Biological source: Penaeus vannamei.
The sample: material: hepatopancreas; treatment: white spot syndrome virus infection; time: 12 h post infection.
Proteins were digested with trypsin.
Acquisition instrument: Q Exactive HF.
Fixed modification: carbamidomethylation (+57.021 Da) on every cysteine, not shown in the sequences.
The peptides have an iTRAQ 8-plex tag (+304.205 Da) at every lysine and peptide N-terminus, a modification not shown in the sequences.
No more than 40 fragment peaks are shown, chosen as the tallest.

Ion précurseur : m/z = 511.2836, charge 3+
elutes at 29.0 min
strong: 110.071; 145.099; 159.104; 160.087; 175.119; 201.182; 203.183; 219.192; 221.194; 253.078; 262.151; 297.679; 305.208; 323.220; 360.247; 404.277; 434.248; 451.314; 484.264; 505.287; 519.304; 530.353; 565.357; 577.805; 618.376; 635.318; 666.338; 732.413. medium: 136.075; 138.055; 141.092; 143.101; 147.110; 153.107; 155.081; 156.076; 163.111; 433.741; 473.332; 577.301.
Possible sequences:
* VDM[Oxidation]PGFGGK - firm, 98%
Mods: oxidation on M3; Formula: C54[13C]14H110N16[15N]2O19S; Calculated monoisotopic mass: 1530.8326 Da; Mass error: -2.3 ppm; Bonds covered: 5 of 8; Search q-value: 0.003; Taxon: Penaeus vannamei; Residues the ladder does not order: P4-F6
Fragment annotation: 305.208: whole tag, 404.277: b1, 451.314: y1, 519.304: b2, 565.357: y3, 666.338: b3